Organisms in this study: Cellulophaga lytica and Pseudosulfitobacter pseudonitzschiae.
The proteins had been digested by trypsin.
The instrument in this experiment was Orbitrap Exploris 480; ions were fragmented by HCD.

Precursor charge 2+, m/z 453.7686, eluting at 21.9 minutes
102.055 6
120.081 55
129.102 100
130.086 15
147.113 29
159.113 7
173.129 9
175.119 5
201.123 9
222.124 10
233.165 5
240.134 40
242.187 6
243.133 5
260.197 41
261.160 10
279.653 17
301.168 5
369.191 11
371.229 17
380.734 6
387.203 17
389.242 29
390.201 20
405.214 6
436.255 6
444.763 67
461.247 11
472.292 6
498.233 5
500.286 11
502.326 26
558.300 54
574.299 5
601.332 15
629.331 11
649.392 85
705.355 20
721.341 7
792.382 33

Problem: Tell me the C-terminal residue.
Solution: That is lysine (K).

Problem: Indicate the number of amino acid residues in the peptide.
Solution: A total of 7 residues.

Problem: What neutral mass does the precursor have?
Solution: With 1.00728 as the proton mass, (m/z − 1.00728) × 2 = 905.523 Da.

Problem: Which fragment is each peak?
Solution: 147.113: y1 +K | 260.197: y2 +L | 389.242: y3 +E | 502.326: y4 +L | 649.392: y5 +F | 405.214: b3 +EKF | 129.102: y1-H2O | 130.086: y1-NH3 | 242.187: y2-H2O | 371.229: y3-H2O | 380.734: y6-NH3++ | 240.134: b2-H2O | 387.203: b3-H2O | 500.286: b4-H2O | 629.331: b5-H2O | 102.055: a1 | 444.763: p-H2O++ | 233.165: int FL-CO | 243.133: int LE | 261.160: int FL | 390.201: int FLE | 120.081: F immonium

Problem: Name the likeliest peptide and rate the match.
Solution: EKFLELK
Estimated probability: 99%

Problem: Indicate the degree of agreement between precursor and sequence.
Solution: Theoretical m/z 453.7684; mass error +0.5 ppm.

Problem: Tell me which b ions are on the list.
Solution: b3.

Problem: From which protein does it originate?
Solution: Ribonuclease Y (rny, F0RFB2, Cellulophaga lytica), residues 65 to 71.

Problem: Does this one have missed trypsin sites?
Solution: Cleavage was missed after K2, for a total of 1.